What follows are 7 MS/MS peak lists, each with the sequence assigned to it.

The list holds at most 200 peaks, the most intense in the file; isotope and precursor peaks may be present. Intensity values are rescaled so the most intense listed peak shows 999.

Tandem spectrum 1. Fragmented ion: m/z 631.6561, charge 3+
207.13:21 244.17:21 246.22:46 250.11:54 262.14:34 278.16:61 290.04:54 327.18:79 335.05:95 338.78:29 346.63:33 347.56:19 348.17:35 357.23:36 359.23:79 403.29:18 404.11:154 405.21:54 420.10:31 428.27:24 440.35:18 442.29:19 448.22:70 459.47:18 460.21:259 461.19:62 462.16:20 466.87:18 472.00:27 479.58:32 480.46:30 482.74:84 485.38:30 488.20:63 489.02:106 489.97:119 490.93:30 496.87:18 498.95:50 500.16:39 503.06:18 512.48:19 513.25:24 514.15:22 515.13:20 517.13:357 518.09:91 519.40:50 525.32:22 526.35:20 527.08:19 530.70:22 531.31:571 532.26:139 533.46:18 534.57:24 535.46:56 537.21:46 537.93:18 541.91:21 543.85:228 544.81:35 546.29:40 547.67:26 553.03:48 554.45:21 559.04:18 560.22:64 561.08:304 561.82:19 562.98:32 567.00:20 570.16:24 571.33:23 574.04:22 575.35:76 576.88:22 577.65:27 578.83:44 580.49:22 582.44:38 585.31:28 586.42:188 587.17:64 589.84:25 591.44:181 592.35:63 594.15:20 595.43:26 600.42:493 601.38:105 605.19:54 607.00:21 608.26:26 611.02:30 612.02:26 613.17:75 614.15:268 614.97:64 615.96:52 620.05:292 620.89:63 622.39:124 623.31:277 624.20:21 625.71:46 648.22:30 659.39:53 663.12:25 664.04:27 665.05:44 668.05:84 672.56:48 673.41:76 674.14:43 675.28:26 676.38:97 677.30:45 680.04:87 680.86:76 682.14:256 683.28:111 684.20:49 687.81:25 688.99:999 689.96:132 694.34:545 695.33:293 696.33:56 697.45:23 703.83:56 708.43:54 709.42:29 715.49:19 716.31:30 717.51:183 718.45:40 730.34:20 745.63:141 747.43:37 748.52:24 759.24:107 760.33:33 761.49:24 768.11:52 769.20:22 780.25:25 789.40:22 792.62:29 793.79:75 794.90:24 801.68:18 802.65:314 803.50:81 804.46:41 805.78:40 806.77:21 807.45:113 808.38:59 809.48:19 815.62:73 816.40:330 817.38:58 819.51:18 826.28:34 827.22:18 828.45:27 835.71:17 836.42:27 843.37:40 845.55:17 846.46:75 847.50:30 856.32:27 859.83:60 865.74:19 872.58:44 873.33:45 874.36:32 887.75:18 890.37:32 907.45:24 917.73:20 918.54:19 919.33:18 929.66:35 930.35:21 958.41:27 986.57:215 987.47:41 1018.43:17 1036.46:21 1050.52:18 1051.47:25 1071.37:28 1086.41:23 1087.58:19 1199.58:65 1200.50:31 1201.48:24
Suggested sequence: C[Carbamidomethyl]ENLPTKDQLYATIAR
Probability: 0.99
Competing matches: none in contention
Protein match: Uncharacterized protein (CHLRE_06g272850v5, A8HVP7); Species: Chlamydomonas reinhardtii; Neutral mass: 1891.946 Da
Interpreted peaks: b2 (290.04), y3 (359.23), b3 (404.11), b3 M+1 (405.21), y4 (460.21), y4 M+1 (461.19), b4 (517.13), b4 M+1 (518.09), y5 (531.31), y5 M+1 (532.26), b9 2+ (543.85), b10-H2O 2+ (591.44), b10 2+ (600.42), b5 (614.15), b5 M+1 (614.97), y6-H2O (676.38), y12-H2O 2+ (680.04), b11 2+ (682.14), y12 2+ (688.99), y6 (694.34), y6 M+1 (695.33), b12 2+ (717.51), y13 2+ (745.63), y14 2+ (802.65), y7 (807.45), y7 M+1 (808.38), b7 (843.37), b8 (958.41), y9 (1050.52), b9 (1086.41), b9 M+1 (1087.58), b10 (1199.58), b10 M+1 (1200.50)

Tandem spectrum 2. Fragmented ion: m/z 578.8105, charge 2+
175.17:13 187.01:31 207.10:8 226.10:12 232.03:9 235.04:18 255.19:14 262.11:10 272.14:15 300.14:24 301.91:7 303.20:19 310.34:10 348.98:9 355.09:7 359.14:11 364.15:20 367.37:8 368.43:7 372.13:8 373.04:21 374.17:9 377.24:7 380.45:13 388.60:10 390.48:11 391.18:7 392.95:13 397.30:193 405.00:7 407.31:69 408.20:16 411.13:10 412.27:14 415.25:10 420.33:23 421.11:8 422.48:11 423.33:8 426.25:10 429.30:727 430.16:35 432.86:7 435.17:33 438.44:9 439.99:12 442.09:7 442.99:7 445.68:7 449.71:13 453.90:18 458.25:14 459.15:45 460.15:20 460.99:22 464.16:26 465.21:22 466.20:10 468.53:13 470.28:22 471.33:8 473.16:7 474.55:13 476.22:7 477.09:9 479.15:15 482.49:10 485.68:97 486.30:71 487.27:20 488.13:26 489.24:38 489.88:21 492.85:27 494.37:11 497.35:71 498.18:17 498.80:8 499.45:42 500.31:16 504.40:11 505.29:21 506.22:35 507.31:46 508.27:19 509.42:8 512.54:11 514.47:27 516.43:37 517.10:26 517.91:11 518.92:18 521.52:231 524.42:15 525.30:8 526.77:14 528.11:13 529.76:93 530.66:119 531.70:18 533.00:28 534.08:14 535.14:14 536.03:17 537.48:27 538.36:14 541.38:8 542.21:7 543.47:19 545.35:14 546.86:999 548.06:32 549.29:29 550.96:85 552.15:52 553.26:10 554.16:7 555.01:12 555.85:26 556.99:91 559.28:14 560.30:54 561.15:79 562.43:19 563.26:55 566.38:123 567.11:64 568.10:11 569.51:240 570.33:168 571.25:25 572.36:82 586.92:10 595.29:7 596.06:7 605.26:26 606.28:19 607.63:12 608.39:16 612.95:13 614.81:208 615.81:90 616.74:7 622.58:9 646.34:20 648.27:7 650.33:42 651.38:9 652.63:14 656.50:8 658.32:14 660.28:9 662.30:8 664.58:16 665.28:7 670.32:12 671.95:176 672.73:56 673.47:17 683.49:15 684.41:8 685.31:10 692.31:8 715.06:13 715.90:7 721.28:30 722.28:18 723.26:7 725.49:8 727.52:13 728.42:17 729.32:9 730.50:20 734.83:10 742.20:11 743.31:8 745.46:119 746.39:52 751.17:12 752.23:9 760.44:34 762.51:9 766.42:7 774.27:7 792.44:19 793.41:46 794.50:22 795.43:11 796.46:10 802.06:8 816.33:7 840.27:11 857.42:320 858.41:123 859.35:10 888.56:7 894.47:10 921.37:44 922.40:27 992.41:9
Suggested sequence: DALPNM[Oxidation]PVKR
Probability: 0.99
Competing matches: none in contention
Protein match: Large ribosomal subunit protein uL14c (rpl14, P11094); Species: Chlamydomonas reinhardtii; Neutral mass: 1155.606 Da
Interpreted peaks: b2 (187.01), b3 (300.14), b4 (397.30), y7 2+ (429.30), y8 2+ (485.68), y4 (499.45), y4 M+1 (500.31), y9 2+ (521.52), y5 (646.34), y6 (760.44), y7 (857.42), y7 M+1 (858.41)

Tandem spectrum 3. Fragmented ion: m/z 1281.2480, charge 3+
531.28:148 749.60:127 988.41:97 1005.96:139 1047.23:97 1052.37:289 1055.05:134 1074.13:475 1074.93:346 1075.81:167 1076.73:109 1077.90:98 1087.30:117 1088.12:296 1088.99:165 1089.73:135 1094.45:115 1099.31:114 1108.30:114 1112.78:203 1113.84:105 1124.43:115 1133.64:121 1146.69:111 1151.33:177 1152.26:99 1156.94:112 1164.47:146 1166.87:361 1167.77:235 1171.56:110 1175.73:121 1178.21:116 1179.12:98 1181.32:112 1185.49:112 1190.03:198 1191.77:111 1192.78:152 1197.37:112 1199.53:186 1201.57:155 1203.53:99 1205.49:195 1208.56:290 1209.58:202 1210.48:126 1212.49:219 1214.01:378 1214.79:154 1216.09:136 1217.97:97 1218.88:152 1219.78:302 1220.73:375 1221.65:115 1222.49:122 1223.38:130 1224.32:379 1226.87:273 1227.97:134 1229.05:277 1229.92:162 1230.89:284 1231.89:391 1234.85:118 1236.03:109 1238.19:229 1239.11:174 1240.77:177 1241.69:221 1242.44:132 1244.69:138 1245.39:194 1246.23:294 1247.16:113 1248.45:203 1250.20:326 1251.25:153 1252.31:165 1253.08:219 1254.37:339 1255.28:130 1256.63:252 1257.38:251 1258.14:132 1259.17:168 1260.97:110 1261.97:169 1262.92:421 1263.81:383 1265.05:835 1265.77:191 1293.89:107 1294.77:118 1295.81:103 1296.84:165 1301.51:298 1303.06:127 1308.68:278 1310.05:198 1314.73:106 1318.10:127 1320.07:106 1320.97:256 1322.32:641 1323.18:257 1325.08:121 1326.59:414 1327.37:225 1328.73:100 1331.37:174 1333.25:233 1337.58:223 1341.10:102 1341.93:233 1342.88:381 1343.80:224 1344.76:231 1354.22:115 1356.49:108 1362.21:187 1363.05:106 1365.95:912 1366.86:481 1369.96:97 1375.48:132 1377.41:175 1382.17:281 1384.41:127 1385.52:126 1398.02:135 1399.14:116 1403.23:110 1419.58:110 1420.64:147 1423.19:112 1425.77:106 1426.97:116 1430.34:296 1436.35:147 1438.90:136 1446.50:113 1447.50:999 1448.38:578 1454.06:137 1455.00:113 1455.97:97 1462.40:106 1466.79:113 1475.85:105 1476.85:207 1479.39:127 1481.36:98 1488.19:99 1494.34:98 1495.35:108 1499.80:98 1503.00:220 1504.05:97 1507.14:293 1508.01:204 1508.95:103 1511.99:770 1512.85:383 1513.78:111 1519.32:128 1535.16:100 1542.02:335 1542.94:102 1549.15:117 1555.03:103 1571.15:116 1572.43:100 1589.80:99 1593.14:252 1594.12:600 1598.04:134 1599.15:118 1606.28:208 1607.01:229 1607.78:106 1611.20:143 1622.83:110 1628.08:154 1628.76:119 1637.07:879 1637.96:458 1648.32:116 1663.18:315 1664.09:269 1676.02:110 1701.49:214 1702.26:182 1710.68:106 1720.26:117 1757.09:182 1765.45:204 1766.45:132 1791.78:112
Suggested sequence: AIQQESYEYSDPVTQFLEC[Carbamidomethyl]VFVHYDFDGAQQK
Probability: 0.90
Competing matches: none in contention
Protein match: Eukaryotic translation initiation factor 3 subunit E (CHLRE_12g498100v5, A8JGK5); Species: Chlamydomonas reinhardtii; Neutral mass: 3840.722 Da
Interpreted peaks: y5 (531.28), y19 2+ (1166.87), b10 (1199.53), y10 (1208.56), y10 M+1 (1209.58), y20 2+ (1216.09), y21 2+ (1265.05), y22 2+ (1322.32), y23 2+ (1365.95), y24 2+ (1447.50), y25 2+ (1511.99), y27 2+ (1637.07), y28 2+ (1701.49), b29 2+ (1720.26), y29 2+ (1765.45)

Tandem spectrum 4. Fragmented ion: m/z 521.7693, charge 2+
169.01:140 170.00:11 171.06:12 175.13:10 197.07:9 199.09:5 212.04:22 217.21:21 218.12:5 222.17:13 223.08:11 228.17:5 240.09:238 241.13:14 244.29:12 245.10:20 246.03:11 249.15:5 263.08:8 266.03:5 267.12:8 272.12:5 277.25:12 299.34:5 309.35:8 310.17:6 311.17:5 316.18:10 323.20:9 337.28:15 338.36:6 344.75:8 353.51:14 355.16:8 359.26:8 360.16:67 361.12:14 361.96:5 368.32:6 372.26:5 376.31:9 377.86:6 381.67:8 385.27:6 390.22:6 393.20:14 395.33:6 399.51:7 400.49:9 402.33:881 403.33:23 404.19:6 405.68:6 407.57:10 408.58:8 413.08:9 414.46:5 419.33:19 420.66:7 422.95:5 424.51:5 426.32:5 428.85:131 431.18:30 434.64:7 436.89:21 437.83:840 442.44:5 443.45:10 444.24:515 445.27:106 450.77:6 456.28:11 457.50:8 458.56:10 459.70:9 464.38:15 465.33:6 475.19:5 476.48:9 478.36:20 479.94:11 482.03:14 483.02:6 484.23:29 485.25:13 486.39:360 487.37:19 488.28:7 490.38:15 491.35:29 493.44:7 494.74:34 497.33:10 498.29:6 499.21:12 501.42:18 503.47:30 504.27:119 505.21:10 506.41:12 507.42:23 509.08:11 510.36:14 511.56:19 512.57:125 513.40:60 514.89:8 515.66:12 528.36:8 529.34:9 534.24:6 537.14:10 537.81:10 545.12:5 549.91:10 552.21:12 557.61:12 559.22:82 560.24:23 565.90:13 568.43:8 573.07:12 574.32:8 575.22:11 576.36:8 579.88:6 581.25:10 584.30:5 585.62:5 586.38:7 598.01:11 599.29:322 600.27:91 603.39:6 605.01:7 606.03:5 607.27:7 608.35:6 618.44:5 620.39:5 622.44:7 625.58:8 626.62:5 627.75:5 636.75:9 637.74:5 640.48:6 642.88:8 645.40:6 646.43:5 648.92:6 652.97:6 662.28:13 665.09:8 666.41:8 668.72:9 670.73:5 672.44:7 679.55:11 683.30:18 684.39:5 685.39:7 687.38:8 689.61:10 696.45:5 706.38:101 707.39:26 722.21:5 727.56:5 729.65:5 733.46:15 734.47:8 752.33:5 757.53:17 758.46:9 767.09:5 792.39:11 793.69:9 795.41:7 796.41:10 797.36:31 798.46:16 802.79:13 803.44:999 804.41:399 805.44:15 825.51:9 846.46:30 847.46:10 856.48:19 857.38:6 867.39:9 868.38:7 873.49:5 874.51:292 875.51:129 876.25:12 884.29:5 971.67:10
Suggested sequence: APAPFDPATR
Probability: 0.99
Competing matches: none in contention
Protein match: tRNA:m(4)X modification enzyme TRM13 (CHLRE_16g654992v5, A0A2K3CT40); Species: Chlamydomonas reinhardtii; Neutral mass: 1041.524 Da
Interpreted peaks: b2 (169.01), a3 (212.04), b3 (240.09), y7 2+ (402.33), y8-H2O 2+ (428.85), y8 2+ (437.83), y4 (444.24), y4 M+1 (445.27), b5 (484.23), b5 M+1 (485.25), y9 2+ (486.39), precursor-H2O 2+ (512.57), y5 (559.22), y5 M+1 (560.24), b6 (599.29), b6 M+1 (600.27), y6 (706.38), y6 M+1 (707.39), y7 (803.44), y7 M+1 (804.41), y8 (874.51), y8 M+1 (875.51)

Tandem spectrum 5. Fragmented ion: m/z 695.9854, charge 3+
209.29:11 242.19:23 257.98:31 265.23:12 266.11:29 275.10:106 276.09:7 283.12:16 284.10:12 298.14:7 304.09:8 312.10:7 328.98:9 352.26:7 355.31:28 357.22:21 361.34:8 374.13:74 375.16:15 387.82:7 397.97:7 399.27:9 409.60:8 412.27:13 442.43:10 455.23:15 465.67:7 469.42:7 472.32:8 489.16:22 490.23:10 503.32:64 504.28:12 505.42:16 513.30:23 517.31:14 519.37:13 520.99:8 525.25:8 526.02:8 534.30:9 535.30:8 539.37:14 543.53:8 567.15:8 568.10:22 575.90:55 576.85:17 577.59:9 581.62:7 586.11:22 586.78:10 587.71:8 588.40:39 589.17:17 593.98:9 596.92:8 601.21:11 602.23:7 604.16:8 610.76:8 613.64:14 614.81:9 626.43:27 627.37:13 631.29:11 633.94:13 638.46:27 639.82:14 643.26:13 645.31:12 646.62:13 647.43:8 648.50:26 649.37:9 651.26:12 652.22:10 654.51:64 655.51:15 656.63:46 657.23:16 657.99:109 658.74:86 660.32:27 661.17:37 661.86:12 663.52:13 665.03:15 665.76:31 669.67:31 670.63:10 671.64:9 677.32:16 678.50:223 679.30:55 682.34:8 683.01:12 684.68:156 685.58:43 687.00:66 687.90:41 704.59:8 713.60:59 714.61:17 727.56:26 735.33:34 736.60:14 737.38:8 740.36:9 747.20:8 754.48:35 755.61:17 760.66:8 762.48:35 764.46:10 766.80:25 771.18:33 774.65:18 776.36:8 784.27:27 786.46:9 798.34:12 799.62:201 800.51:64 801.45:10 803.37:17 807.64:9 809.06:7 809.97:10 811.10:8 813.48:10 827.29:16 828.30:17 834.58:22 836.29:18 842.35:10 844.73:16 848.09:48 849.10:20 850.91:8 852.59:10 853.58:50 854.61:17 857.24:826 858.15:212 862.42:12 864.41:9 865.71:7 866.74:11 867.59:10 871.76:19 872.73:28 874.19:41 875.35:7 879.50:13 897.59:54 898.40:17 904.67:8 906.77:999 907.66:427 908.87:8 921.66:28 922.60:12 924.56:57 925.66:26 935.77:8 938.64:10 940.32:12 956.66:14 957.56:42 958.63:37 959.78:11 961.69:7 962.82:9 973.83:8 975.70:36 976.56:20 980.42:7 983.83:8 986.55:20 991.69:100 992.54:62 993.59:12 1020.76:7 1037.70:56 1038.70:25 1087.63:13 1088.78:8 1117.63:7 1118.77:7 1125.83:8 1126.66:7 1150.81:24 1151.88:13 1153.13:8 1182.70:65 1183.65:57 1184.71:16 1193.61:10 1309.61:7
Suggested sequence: NC[Carbamidomethyl]VDGDLC[Carbamidomethyl]SQYASIPMKK
Probability: 0.99
Competing matches: none in contention
Protein match: Splicing factor 3B subunit 3 (CHLRE_08g372800v5, A0A2K3DHC5); Species: Chlamydomonas reinhardtii; Neutral mass: 2084.934 Da
Interpreted peaks: b2 or y2 (275.10), b3-NH3 (357.22), b3 (374.13), b3 M+1 (375.16), b4 (489.16), y4 (503.32), y4 M+1 (504.28), y17 3+ (657.99), b6 (661.17), y12 2+ (713.60), y14 2+ (799.62), y15 2+ (857.24), y16 2+ or b16 2+ (906.77), y17 2+ (986.55)

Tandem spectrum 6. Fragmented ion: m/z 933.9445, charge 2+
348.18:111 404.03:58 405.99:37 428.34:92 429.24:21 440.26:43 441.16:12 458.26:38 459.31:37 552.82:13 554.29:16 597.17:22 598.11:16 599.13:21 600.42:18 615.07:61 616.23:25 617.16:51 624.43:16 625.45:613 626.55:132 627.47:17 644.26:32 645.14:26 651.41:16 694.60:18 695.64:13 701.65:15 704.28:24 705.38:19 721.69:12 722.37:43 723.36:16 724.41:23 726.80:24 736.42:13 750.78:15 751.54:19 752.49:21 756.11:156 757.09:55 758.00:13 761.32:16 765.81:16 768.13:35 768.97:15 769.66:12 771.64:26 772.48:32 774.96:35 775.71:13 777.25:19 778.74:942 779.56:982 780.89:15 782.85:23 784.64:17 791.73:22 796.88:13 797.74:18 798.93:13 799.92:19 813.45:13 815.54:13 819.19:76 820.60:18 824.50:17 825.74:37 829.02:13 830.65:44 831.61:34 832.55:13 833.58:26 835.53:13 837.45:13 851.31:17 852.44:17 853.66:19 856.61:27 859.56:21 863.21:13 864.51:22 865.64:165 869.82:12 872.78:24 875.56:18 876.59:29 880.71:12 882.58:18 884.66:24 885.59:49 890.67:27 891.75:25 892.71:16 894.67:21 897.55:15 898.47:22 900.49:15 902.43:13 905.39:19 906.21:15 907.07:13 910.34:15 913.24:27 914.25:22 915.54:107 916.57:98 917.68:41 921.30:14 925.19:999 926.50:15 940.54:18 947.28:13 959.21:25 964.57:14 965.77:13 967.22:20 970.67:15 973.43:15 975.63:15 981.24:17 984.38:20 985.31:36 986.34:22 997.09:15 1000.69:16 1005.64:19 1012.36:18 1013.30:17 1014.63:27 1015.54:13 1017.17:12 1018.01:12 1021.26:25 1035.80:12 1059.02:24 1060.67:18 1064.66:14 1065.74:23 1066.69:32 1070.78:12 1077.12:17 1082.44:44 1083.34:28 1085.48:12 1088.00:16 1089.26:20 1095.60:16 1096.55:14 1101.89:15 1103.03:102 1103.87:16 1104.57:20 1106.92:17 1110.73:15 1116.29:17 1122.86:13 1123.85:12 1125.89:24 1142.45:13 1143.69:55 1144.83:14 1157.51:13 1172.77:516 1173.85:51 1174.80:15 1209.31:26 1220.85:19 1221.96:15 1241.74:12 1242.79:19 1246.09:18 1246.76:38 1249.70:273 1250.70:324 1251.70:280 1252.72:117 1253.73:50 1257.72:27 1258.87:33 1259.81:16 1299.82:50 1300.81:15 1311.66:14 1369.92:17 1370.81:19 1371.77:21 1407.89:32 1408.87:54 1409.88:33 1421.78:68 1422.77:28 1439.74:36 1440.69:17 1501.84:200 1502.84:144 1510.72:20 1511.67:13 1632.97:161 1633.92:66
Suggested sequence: HPMMAGVEELQSEPGVR
Probability: 0.99
Competing matches: none in contention
Protein match: tRNA-splicing endonuclease subunit Sen54 N-terminal domain-containing protein (CHLRE_03g204750v5, A0A2K3DZ39); Species: Chlamydomonas reinhardtii; Neutral mass: 1865.874 Da
Interpreted peaks: b3-H2O (348.18), y4 (428.34), y4 M+1 (429.24), b6 (625.45), b6 M+1 (626.55), b7 (724.41), y7 (772.48), y16 2+ (865.64), y8 (885.59), precursor-H2O 2+ (925.19), y9 (1014.63), y9 M+1 (1015.54), y10 (1143.69), y10 M+1 (1144.83), y12 (1299.82), y12 M+1 (1300.81), b13-H2O (1421.78), b13 (1439.74), b13 M+1 (1440.69), y14 (1501.84), y14 M+1 (1502.84), y15 (1632.97), y15 M+1 (1633.92)

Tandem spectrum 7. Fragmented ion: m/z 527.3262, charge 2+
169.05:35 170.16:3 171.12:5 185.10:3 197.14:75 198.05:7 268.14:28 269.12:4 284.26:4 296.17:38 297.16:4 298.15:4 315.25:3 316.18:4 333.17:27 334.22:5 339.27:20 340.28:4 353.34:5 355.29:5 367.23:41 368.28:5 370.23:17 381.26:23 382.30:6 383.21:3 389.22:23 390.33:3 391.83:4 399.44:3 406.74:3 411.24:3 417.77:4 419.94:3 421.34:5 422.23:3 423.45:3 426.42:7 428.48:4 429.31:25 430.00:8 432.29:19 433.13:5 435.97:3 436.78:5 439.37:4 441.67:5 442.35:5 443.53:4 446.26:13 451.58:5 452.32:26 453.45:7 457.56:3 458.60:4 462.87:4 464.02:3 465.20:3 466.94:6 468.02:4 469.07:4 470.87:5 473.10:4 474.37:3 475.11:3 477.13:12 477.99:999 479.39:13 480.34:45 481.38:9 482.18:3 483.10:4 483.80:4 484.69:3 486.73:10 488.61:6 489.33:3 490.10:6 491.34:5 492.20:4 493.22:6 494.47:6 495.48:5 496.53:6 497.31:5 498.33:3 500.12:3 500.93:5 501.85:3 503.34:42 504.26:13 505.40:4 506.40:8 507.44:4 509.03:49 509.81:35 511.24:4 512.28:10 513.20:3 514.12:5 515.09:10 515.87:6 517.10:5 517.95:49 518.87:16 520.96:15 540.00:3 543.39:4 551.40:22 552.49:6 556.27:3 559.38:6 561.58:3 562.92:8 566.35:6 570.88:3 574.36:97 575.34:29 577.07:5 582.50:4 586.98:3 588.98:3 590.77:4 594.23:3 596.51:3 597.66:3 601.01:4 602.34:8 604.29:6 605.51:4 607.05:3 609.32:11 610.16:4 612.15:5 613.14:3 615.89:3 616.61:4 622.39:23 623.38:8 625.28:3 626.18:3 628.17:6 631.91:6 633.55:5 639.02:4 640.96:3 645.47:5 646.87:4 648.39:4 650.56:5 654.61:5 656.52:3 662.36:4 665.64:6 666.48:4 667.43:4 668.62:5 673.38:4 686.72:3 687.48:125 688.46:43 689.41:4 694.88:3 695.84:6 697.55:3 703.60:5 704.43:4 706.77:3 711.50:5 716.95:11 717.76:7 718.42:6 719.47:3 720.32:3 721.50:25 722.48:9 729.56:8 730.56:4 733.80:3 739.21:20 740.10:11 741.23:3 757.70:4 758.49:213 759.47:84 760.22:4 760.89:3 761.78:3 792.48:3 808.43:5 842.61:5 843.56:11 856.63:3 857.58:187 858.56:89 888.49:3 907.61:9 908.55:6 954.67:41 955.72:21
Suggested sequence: VPVALAAVWK
Probability: 0.99
Competing matches: none in contention
Protein match: Uncharacterized protein (CHLRE_03g203681v5, A0A2K3DZR4); Species: Chlamydomonas reinhardtii; Neutral mass: 1052.638 Da
Interpreted peaks: a2 (169.05), b2 (197.14), a3 (268.14), b3 (296.17), y2 (333.17), b4 (367.23), b4 M+1 (368.28), y8 2+ (429.31), a5 (452.32), y9 2+ (477.99), b5 (480.34), b5 M+1 (481.38), y4 (503.34), y4 M+1 (504.26), b6 (551.40), b6 M+1 (552.49), y5 (574.36), y5 M+1 (575.34), b7 (622.39), b7 M+1 (623.38), y6 (687.48), y6 M+1 (688.46), b8 (721.50), b8 M+1 (722.48), y7 (758.49), y7 M+1 (759.47), y8 (857.58), y8 M+1 (858.56), y9 (954.67), y9 M+1 (955.72)

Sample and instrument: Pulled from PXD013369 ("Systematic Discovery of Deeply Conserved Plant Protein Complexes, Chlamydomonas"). This sample is of Chlamydomonas reinhardtii origin. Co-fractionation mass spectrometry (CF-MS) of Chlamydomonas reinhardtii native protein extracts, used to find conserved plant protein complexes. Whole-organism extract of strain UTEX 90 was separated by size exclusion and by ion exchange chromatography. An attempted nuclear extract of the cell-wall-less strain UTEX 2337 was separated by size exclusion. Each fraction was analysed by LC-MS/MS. The protease used was trypsin. Fragment tolerance: 0.5 m/z.